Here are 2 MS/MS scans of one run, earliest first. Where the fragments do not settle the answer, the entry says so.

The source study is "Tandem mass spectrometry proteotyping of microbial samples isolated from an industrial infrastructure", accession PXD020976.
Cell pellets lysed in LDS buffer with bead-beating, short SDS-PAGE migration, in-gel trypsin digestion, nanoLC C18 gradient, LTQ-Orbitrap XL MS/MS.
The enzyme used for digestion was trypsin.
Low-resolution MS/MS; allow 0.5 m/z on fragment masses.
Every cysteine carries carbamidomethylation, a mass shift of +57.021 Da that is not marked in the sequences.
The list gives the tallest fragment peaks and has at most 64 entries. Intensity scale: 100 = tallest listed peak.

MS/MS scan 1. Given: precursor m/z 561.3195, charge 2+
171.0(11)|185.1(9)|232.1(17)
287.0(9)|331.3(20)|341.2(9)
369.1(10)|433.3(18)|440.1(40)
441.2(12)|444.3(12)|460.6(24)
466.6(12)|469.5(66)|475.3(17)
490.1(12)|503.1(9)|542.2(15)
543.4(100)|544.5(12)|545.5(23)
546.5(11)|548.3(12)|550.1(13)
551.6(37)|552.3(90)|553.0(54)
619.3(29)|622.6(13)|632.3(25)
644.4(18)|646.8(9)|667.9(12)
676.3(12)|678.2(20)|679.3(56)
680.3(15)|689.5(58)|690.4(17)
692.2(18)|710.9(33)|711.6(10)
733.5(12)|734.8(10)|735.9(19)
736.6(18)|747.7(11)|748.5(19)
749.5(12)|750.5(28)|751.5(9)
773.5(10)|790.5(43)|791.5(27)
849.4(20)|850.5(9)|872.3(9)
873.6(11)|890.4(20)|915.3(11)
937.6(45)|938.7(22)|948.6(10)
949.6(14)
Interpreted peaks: -
Hits: unidentified

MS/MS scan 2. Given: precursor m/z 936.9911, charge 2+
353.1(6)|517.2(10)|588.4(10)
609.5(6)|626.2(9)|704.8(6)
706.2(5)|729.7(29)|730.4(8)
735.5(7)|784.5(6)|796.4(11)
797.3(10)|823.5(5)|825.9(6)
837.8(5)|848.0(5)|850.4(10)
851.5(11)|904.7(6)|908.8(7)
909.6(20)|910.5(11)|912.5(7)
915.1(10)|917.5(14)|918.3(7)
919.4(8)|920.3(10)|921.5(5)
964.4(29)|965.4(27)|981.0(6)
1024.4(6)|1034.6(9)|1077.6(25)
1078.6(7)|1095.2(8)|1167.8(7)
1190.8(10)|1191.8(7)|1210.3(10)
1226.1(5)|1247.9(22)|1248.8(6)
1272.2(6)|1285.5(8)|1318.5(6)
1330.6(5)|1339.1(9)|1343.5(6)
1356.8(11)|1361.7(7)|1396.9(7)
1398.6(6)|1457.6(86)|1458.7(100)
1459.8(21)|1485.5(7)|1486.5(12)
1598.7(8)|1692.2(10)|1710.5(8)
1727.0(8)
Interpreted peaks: -
Hits: no confident match